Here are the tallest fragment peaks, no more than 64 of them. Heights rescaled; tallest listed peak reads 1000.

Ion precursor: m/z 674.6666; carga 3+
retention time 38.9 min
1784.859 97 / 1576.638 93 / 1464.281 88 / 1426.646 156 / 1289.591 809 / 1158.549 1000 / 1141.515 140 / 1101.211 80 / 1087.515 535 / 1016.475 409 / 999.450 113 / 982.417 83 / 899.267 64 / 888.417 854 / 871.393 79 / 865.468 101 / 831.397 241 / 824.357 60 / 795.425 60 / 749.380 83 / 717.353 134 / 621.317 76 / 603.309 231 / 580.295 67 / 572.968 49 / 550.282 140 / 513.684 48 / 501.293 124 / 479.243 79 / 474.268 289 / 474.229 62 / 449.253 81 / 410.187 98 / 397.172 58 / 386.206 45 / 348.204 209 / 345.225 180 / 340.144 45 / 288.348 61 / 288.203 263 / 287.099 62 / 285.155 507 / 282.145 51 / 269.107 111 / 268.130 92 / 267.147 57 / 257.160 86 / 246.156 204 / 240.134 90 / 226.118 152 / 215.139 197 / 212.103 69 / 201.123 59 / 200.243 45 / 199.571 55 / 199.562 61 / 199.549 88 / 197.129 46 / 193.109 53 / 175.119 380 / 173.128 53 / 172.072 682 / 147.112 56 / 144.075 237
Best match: NGLTPLHMAAQGNNEEVAR - 99%
PTMs: none; Formula: C83H136N28O29S; Backbone bonds with an ion: 16 of 18; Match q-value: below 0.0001; Measured neutral mass: 2020.978 Da
Assigned peaks: 144.075 is a2; 172.072 is b2; 175.119 is y1; 197.129 is int. LT-H2O; 215.139 is int. LT; 246.156 is y2; 257.160 is a3; 267.147 is b3-H2O; 268.130 is b3-NH3; 269.107 is int. HM; 285.155 is b3; 340.144 is int. HMA; 345.225 is y3; 348.204 is int. PLH; 386.206 is b4; 449.253 is int. TPLH; 474.268 is y4; 479.243 is int. PLHM; 550.282 is int. PLHMA; 603.309 is y5; 621.317 is int. PLHMAA; 717.353 is y6; 831.397 is y7; 871.393 is y8-NH3; 888.417 is y8; 999.450 is y9-NH3; 1016.475 is y9; 1087.515 is y10; 1141.515 is y11-NH3; 1158.549 is y11; 1289.591 is y12; 1426.646 is y13

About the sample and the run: The sample analysed here came from Schistosoma mansoni. Experimental condition: material: esophageal fragment; time: adult, 45 days after mouse infection. Enzymatic digestion was performed using trypsin.